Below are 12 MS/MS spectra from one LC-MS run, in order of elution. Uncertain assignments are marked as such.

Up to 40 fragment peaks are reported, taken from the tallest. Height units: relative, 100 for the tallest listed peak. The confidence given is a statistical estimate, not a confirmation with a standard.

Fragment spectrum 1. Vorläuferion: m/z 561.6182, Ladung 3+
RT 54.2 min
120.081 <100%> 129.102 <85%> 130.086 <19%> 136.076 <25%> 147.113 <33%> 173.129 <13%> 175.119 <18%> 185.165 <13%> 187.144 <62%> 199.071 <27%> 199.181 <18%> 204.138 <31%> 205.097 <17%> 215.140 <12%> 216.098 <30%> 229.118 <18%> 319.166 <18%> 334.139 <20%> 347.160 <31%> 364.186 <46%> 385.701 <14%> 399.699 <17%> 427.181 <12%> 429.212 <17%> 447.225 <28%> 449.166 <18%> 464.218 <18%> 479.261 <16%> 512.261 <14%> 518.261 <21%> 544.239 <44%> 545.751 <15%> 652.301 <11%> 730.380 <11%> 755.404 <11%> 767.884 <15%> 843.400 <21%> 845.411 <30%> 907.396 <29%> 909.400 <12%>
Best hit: FGAKQEHEYIANFK at M+1 (99%)
Order not fixed by the main ion series: A3-H7, A11-F13
Ion assignments:
120.081 <100%>[imm F] 129.102 <85%>[y(1)-H2O+] 130.086 <19%>[y(1)-NH3+] 136.076 <25%>[imm Y] 147.113 <33%>[y(1)+] 173.129 <13%>[?] 175.119 <18%>[?] 185.165 <13%>[?] 187.144 <62%>[?] 199.071 <27%>[?] 199.181 <18%>[?] 204.138 <31%>[?] 205.097 <17%>[b(2)+] 215.140 <12%>[?] 216.098 <30%>[?] 229.118 <18%>[?] 319.166 <18%>[?] 334.139 <20%>[?] 347.160 <31%>[?] 364.186 <46%>[?] 385.701 <14%>[?] 399.699 <17%>[b(7)++] 427.181 <12%>[?] 429.212 <17%>[?] 447.225 <28%>[?] 449.166 <18%>[?] 464.218 <18%>[b(8)++] 479.261 <16%>[y(4)+] 512.261 <14%>[y(13)+++] 518.261 <21%>[?] 544.239 <44%>[?] 545.751 <15%>[b(9)++] 652.301 <11%>[?] 730.380 <11%>[?] 755.404 <11%>[y(6)+] 767.884 <15%>[y(13)++] 843.400 <21%>[?] 845.411 <30%>[?] 907.396 <29%>[?] 909.400 <12%>[?]

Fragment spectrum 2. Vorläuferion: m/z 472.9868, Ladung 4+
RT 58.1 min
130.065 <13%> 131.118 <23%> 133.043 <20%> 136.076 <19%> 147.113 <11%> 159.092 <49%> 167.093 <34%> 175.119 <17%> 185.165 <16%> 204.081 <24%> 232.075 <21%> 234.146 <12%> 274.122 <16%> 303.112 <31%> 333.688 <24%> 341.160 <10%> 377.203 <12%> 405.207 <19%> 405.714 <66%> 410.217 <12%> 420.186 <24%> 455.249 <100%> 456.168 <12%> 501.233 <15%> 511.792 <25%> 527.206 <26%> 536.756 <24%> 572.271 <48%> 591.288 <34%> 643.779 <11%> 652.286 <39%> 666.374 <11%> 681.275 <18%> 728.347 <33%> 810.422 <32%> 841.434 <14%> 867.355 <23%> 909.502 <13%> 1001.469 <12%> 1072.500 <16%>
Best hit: C(+57.02)GTHAPGWIVGSH(+57.02)PSLR (70%) or none of these (30%)
Ion assignments:
130.065 <13%>[?] 131.118 <23%>[?] 133.043 <20%>[a(1)+] 136.076 <19%>[?] 147.113 <11%>[?] 159.092 <49%>[imm W] 167.093 <34%>[?] 175.119 <17%>[y(1)+] 185.165 <16%>[?] 204.081 <24%>[?] 232.075 <21%>[?] 234.146 <12%>[?] 274.122 <16%>[?] 303.112 <31%>[?] 333.688 <24%>[y(5)++] 341.160 <10%>[int(PGW)] 377.203 <12%>[y(6)++] 405.207 <19%>[?] 405.714 <66%>[y(7)++] 410.217 <12%>[?] 420.186 <24%>[?] 455.249 <100%>[y(8)++] 456.168 <12%>[b(4)+] 501.233 <15%>[?] 511.792 <25%>[y(9)++] 527.206 <26%>[b(5)+] 536.756 <24%>[?] 572.271 <48%>[b(16)+++] 591.288 <34%>[?] 643.779 <11%>[?] 652.286 <39%>[?] 666.374 <11%>[y(5)+] 681.275 <18%>[b(7)+] 728.347 <33%>[?] 810.422 <32%>[y(7)+] 841.434 <14%>[?] 867.355 <23%>[b(8)+] 909.502 <13%>[y(8)+] 1001.469 <12%>[?] 1072.500 <16%>[?]

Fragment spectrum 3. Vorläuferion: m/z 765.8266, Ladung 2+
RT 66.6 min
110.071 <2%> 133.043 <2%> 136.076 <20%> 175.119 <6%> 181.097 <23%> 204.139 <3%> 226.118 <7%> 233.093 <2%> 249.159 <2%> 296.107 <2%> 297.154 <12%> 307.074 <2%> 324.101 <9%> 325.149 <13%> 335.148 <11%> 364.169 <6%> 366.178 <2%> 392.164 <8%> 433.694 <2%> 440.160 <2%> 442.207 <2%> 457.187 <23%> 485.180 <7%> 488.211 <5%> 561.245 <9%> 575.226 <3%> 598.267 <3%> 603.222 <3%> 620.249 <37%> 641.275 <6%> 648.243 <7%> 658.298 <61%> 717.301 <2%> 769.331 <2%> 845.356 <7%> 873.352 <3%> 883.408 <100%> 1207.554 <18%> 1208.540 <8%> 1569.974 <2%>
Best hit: YC(+57.02)GN(-17.03)GIPQPPEC(+57.02)R (70%) or none of these (30%)
Ion assignments:
110.071 <2%>[?] 133.043 <2%>[imm C(cam)] 136.076 <20%>[imm Y] 175.119 <6%>[y(1)+] 181.097 <23%>[?] 204.139 <3%>[?] 226.118 <7%>[int(PQ)] 233.093 <2%>[?] 249.159 <2%>[?] 296.107 <2%>[a(2)+] 297.154 <12%>[?] 307.074 <2%>[?] 324.101 <9%>[b(2)+] 325.149 <13%>[int(GN(-17.03)GI)] 335.148 <11%>[y(2)+] 364.169 <6%>[?] 366.178 <2%>[?] 392.164 <8%>[?] 433.694 <2%>[y(7)-NH3++] 440.160 <2%>[?] 442.207 <2%>[y(7)++] 457.187 <23%>[?] 485.180 <7%>[?] 488.211 <5%>[?] 561.245 <9%>[y(4)+] 575.226 <3%>[?] 598.267 <3%>[?] 603.222 <3%>[?] 620.249 <37%>[a(6)+] 641.275 <6%>[y(5)-NH3+] 648.243 <7%>[b(6)+] 658.298 <61%>[y(5)+] 717.301 <2%>[?] 769.331 <2%>[y(6)-NH3+] 845.356 <7%>[a(8)+] 873.352 <3%>[b(8)+] 883.408 <100%>[y(7)+] 1207.554 <18%>[y(11)+] 1208.540 <8%>[?] 1569.974 <2%>[?]

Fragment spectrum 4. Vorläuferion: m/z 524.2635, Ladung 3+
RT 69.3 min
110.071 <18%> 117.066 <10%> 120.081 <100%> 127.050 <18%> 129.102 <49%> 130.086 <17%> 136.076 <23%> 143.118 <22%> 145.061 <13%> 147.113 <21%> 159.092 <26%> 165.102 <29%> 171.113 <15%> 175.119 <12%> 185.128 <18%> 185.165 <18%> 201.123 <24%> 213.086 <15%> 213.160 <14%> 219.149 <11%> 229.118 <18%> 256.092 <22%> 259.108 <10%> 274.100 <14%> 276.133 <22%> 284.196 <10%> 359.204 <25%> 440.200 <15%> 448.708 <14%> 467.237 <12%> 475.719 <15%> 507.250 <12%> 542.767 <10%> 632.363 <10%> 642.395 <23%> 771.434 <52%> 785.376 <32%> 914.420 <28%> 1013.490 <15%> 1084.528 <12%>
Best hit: GSEVLAVEGDLSHEK at M+1 (99%)
Order not fixed by the main ion series: G1-S2, V4-L5, G9-E14
Ion assignments:
110.071 <18%>[imm H] 117.066 <10%>[a(2)+] 120.081 <100%>[?] 127.050 <18%>[b(2)-H2O+] 129.102 <49%>[y(1)-H2O+] 130.086 <17%>[y(1)-NH3+] 136.076 <23%>[?] 143.118 <22%>[?] 145.061 <13%>[b(2)+] 147.113 <21%>[y(1)+] 159.092 <26%>[?] 165.102 <29%>[?] 171.113 <15%>[?] 175.119 <12%>[?] 185.128 <18%>[?] 185.165 <18%>[?] 201.123 <24%>[?] 213.086 <15%>[?] 213.160 <14%>[?] 219.149 <11%>[?] 229.118 <18%>[?] 256.092 <22%>[b(3)-H2O+] 259.108 <10%>[?] 274.100 <14%>[b(3)+] 276.133 <22%>[?] 284.196 <10%>[int(VLA)] 359.204 <25%>[?] 440.200 <15%>[?] 448.708 <14%>[y(8)-H2O++] 467.237 <12%>[?] 475.719 <15%>[?] 507.250 <12%>[y(9)++] 542.767 <10%>[y(10)++] 632.363 <10%>[?] 642.395 <23%>[?] 771.434 <52%>[?] 785.376 <32%>[y(7)+] 914.420 <28%>[y(8)+] 1013.490 <15%>[y(9)+] 1084.528 <12%>[y(10)+]

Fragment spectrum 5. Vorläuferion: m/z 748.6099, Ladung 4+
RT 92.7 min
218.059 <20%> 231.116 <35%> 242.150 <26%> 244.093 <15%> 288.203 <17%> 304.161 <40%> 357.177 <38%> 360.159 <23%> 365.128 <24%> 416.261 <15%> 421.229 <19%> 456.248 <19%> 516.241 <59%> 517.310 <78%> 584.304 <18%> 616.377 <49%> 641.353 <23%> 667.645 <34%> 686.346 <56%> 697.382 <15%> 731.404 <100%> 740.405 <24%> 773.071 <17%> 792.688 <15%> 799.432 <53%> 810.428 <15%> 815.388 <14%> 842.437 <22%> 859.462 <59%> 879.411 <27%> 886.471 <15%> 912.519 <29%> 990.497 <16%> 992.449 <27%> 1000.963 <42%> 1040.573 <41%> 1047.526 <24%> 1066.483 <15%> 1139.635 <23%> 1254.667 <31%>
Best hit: C(+57.02)GFQDGHLLVHVHEQWGMQDVTQLR at M+1 (99%)
Order not fixed by the main ion series: C1-G2, Q4-E14, L24-R25
Ion assignments:
218.059 <20%>[b(2)+] 231.116 <35%>[?] 242.150 <26%>[int(QL)] 244.093 <15%>[int(QD)] 288.203 <17%>[y(2)+] 304.161 <40%>[?] 357.177 <38%>[?] 360.159 <23%>[?] 365.128 <24%>[b(3)+] 416.261 <15%>[y(3)+] 421.229 <19%>[y(7)-H2O++] 456.248 <19%>[?] 516.241 <59%>[?] 517.310 <78%>[y(4)+] 584.304 <18%>[?] 616.377 <49%>[y(5)+] 641.353 <23%>[?] 667.645 <34%>[b(17)+++] 686.346 <56%>[?] 697.382 <15%>[?] 731.404 <100%>[y(6)+] 740.405 <24%>[?] 773.071 <17%>[?] 792.688 <15%>[?] 799.432 <53%>[?] 810.428 <15%>[?] 815.388 <14%>[b(14)++] 842.437 <22%>[y(7)-NH3+] 859.462 <59%>[y(7)+] 879.411 <27%>[b(15)++] 886.471 <15%>[?] 912.519 <29%>[?] 990.497 <16%>[y(8)+] 992.449 <27%>[b(17)-NH3++] 1000.963 <42%>[b(17)++] 1040.573 <41%>[?] 1047.526 <24%>[y(9)+] 1066.483 <15%>[b(18)++] 1139.635 <23%>[?] 1254.667 <31%>[?]

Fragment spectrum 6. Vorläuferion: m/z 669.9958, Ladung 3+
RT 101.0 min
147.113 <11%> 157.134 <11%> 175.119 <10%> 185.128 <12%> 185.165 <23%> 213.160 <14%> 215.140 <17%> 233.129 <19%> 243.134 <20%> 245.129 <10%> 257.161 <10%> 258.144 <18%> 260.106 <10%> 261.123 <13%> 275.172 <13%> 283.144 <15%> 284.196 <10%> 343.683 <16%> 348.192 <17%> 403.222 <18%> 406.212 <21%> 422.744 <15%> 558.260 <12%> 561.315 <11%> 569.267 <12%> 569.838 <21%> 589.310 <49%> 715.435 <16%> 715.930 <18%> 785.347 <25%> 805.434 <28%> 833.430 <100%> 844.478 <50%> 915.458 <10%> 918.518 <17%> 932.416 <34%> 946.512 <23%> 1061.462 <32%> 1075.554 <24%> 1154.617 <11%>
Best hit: ATRPYPFIEFDTYMQK at M+1 (99%)
Order not fixed by the main ion series: A1-Y5, D11-T12
Ion assignments:
147.113 <11%>[y(1)+] 157.134 <11%>[?] 175.119 <10%>[?] 185.128 <12%>[?] 185.165 <23%>[?] 213.160 <14%>[?] 215.140 <17%>[int(IE-CO)] 233.129 <19%>[int(PY-CO)] 243.134 <20%>[int(IE)] 245.129 <10%>[int(PF)] 257.161 <10%>[y(2)-H2O+] 258.144 <18%>[y(2)-NH3+] 260.106 <10%>[int(MQ)] 261.123 <13%>[int(PY)] 275.172 <13%>[y(2)+] 283.144 <15%>[?] 284.196 <10%>[?] 343.683 <16%>[b(6)++] 348.192 <17%>[?] 403.222 <18%>[?] 406.212 <21%>[y(3)+] 422.744 <15%>[?] 558.260 <12%>[?] 561.315 <11%>[a(5)+] 569.267 <12%>[y(4)+] 569.838 <21%>[?] 589.310 <49%>[b(5)+] 715.435 <16%>[?] 715.930 <18%>[?] 785.347 <25%>[y(6)+] 805.434 <28%>[a(7)+] 833.430 <100%>[b(7)+] 844.478 <50%>[?] 915.458 <10%>[?] 918.518 <17%>[a(8)+] 932.416 <34%>[y(7)+] 946.512 <23%>[b(8)+] 1061.462 <32%>[y(8)+] 1075.554 <24%>[b(9)+] 1154.617 <11%>[?]

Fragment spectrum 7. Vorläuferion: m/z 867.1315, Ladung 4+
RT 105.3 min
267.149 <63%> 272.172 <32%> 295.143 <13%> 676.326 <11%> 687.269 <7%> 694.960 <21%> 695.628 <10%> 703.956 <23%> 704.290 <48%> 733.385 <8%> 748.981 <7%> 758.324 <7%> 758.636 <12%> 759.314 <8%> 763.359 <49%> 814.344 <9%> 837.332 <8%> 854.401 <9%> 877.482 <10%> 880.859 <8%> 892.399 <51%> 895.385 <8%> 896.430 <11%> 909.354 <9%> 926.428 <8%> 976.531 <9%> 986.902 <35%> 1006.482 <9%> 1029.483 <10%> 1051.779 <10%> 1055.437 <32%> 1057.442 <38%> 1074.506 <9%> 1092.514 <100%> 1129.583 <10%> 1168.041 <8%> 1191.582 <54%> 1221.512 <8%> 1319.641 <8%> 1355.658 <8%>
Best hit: FFDNYC(+57.02)HFYIHESPDHYVSLESC(+57.02)MLPR at M+2 (99%)
Order not fixed by the main ion series: D3-Y5, C6-I10, H11-S13, P14-D15, S19-L20, C23-L25, P26-R27
Ion assignments:
267.149 <63%>[a(2)+] 272.172 <32%>[y(2)+] 295.143 <13%>[b(2)+] 676.326 <11%>[y(5)+] 687.269 <7%>[b(5)+] 694.960 <21%>[?] 695.628 <10%>[?] 703.956 <23%>[b(16)+++] 704.290 <48%>[b(10)++] 733.385 <8%>[?] 748.981 <7%>[?] 758.324 <7%>[?] 758.636 <12%>[?] 759.314 <8%>[?] 763.359 <49%>[y(6)+] 814.344 <9%>[?] 837.332 <8%>[?] 854.401 <9%>[?] 877.482 <10%>[?] 880.859 <8%>[b(13)++] 892.399 <51%>[y(7)+] 895.385 <8%>[?] 896.430 <11%>[?] 909.354 <9%>[?] 926.428 <8%>[?] 976.531 <9%>[?] 986.902 <35%>[b(15)++] 1006.482 <9%>[?] 1029.483 <10%>[?] 1051.779 <10%>[?] 1055.437 <32%>[b(16)++] 1057.442 <38%>[?] 1074.506 <9%>[y(9)-H2O+] 1092.514 <100%>[y(9)+] 1129.583 <10%>[?] 1168.041 <8%>[?] 1191.582 <54%>[y(10)+] 1221.512 <8%>[b(19)-NH3++] 1319.641 <8%>[?] 1355.658 <8%>[?]

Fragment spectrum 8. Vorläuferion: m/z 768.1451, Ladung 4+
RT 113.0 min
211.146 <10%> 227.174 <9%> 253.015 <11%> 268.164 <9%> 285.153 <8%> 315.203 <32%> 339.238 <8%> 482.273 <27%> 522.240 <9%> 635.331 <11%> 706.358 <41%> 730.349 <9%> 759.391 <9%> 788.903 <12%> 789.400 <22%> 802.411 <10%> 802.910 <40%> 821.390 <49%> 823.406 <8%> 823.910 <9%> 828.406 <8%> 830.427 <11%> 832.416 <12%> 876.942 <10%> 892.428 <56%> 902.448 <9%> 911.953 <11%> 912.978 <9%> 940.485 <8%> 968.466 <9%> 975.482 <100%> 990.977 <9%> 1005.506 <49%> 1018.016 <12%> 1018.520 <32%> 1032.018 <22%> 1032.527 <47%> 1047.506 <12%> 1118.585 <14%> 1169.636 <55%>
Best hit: RIPDIHRFEEPWSTGQILADAQNFAR at M+2 (90%)
Order not fixed by the main ion series: R1-D4, I5-W12, T14-Q16, Q22-R26
Ion assignments:
211.146 <10%>[int(IP)] 227.174 <9%>[int(IL)] 253.015 <11%>[?] 268.164 <9%>[?] 285.153 <8%>[?] 315.203 <32%>[?] 339.238 <8%>[?] 482.273 <27%>[b(4)+] 522.240 <9%>[?] 635.331 <11%>[y(5)+] 706.358 <41%>[y(6)+] 730.349 <9%>[?] 759.391 <9%>[?] 788.903 <12%>[b(12)++] 789.400 <22%>[b(12)++ 13C] 802.411 <10%>[?] 802.910 <40%>[?] 821.390 <49%>[y(7)+] 823.406 <8%>[b(13)-H2O++] 823.910 <9%>[b(13)-NH3++] 828.406 <8%>[?] 830.427 <11%>[y(15)-H2O++] 832.416 <12%>[b(13)++] 876.942 <10%>[?] 892.428 <56%>[y(8)+] 902.448 <9%>[b(15)-H2O++] 911.953 <11%>[?] 912.978 <9%>[?] 940.485 <8%>[?] 968.466 <9%>[?] 975.482 <100%>[b(16)++] 990.977 <9%>[?] 1005.506 <49%>[y(9)+] 1018.016 <12%>[?] 1018.520 <32%>[?] 1032.018 <22%>[b(17)++] 1032.527 <47%>[b(17)++ 13C] 1047.506 <12%>[?] 1118.585 <14%>[y(10)+] 1169.636 <55%>[?]

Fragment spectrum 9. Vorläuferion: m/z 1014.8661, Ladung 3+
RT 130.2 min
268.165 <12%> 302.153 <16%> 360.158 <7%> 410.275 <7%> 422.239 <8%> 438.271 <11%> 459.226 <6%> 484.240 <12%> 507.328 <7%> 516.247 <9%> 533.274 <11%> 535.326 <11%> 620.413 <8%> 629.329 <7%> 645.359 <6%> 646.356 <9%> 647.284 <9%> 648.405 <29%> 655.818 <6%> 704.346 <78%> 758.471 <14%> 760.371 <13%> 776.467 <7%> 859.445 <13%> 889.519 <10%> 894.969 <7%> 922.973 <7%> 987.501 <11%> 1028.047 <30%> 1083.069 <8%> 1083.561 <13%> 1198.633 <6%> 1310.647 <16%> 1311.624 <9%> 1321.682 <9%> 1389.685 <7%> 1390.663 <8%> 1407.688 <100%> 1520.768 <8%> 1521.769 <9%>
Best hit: MGLVDMLVQPLGPGLLPPSENTHQQLEK at M+1 (90%)
Order not fixed by the main ion series: M1-L3, V4-D5, P10-L11, G12-L15, P18-H23, Q24-K28
Ion assignments:
268.165 <12%>[int(PLG)] 302.153 <16%>[b(3)+] 360.158 <7%>[int(DML)] 410.275 <7%>[?] 422.239 <8%>[int(PLGPG)] 438.271 <11%>[int(LVQP)] 459.226 <6%>[int(LVDM)] 484.240 <12%>[?] 507.328 <7%>[?] 516.247 <9%>[b(5)+] 533.274 <11%>[?] 535.326 <11%>[int(PLGPGL)] 620.413 <8%>[?] 629.329 <7%>[?] 645.359 <6%>[y(5)+] 646.356 <9%>[y(5)+ 13C] 647.284 <9%>[b(6)+] 648.405 <29%>[?] 655.818 <6%>[y(11)++] 704.346 <78%>[y(12)++] 758.471 <14%>[?] 760.371 <13%>[b(7)+] 776.467 <7%>[?] 859.445 <13%>[b(8)+] 889.519 <10%>[?] 894.969 <7%>[?] 922.973 <7%>[y(17)++] 987.501 <11%>[b(9)+] 1028.047 <30%>[y(19)++] 1083.069 <8%>[y(20)-H2O++] 1083.561 <13%>[y(20)-NH3++] 1198.633 <6%>[?] 1310.647 <16%>[y(11)+] 1311.624 <9%>[?] 1321.682 <9%>[?] 1389.685 <7%>[y(12)-H2O+] 1390.663 <8%>[y(12)-NH3+] 1407.688 <100%>[y(12)+] 1520.768 <8%>[y(13)+] 1521.769 <9%>[y(13)+ 13C]

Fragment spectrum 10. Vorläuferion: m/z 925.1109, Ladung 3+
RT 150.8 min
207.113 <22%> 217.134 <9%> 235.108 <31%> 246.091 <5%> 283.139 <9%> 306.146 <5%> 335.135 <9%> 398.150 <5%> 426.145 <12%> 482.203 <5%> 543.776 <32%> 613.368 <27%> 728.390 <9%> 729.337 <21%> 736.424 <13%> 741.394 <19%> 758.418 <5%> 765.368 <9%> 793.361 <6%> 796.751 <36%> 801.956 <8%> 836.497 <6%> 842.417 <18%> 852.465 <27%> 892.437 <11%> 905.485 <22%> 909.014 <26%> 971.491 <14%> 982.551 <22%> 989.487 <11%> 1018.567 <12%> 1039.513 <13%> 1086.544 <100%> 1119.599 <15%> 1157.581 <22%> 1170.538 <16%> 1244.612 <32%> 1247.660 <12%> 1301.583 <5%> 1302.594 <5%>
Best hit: YAAETDKLFMMNLSAPFLC(+57.02)QFFK at M+1 (85%) or YAAETDKLFMMN(+0.98)LSAPFLC(+57.02)QFFK (15%)
The extra dalton could be deamidation or an isotope peak.
Order not fixed by the main ion series: Y1-A2, E4-L8, N12-L13, C19-K23
Ion assignments (best match):
207.113 <22%>[a(2)+] 217.134 <9%>[?] 235.108 <31%>[b(2)+] 246.091 <5%>[int(MN)] 283.139 <9%>[?] 306.146 <5%>[b(3)+] 335.135 <9%>[?] 398.150 <5%>[?] 426.145 <12%>[?] 482.203 <5%>[?] 543.776 <32%>[y(8)++] 613.368 <27%>[?] 728.390 <9%>[?] 729.337 <21%>[y(5)+] 736.424 <13%>[?] 741.394 <19%>[?] 758.418 <5%>[?] 765.368 <9%>[?] 793.361 <6%>[?] 796.751 <36%>[?] 801.956 <8%>[?] 836.497 <6%>[?] 842.417 <18%>[y(6)+] 852.465 <27%>[?] 892.437 <11%>[b(8)+] 905.485 <22%>[?] 909.014 <26%>[?] 971.491 <14%>[?] 982.551 <22%>[?] 989.487 <11%>[y(7)+] 1018.567 <12%>[?] 1039.513 <13%>[b(9)+] 1086.544 <100%>[y(8)+] 1119.599 <15%>[?] 1157.581 <22%>[y(9)+] 1170.538 <16%>[b(10)+] 1244.612 <32%>[y(10)+] 1247.660 <12%>[?] 1301.583 <5%>[b(11)+] 1302.594 <5%>[b(11)+ 13C]

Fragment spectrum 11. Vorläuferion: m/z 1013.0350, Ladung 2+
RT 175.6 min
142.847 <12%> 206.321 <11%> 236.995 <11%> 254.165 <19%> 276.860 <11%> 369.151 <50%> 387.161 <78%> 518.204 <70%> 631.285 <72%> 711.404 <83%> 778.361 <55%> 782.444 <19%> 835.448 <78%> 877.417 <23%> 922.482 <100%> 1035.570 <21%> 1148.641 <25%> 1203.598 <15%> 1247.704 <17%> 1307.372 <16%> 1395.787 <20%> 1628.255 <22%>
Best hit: (+43.01)-ANSAMLFVILSPVGPYFR (40%) or none of these (60%)
Ion assignments:
142.847 <12%>[?] 206.321 <11%>[?] 236.995 <11%>[?] 254.165 <19%>[?] 276.860 <11%>[?] 369.151 <50%>[b(4)-H2O+] 387.161 <78%>[b(4)+] 518.204 <70%>[b(5)+] 631.285 <72%>[b(6)+] 711.404 <83%>[?] 778.361 <55%>[b(7)+] 782.444 <19%>[?] 835.448 <78%>[y(7)+] 877.417 <23%>[b(8)+] 922.482 <100%>[y(8)+] 1035.570 <21%>[y(9)+] 1148.641 <25%>[y(10)+] 1203.598 <15%>[?] 1247.704 <17%>[y(11)+] 1307.372 <16%>[?] 1395.787 <20%>[?] 1628.255 <22%>[?]

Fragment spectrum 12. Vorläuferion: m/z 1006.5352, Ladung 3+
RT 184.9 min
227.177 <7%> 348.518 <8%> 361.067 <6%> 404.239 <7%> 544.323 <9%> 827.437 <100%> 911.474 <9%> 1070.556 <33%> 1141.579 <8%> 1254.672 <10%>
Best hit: LLEMLETVITYVEEVLAGSVPADNVVGR at M+1 (60%) or none of these (40%)
Ion assignments:
227.177 <7%>[b(2)+] 348.518 <8%>[?] 361.067 <6%>[?] 404.239 <7%>[?] 544.323 <9%>[y(5)+] 827.437 <100%>[y(8)+] 911.474 <9%>[b(8)-H2O+] 1070.556 <33%>[y(11)+] 1141.579 <8%>[y(12)+] 1254.672 <10%>[y(13)+]

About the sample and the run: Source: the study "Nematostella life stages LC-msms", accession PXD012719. The sample was sourced from Nematostella vectensis. Cleaved with trypsin. Data were collected with HCD fragmentation on Q Exactive.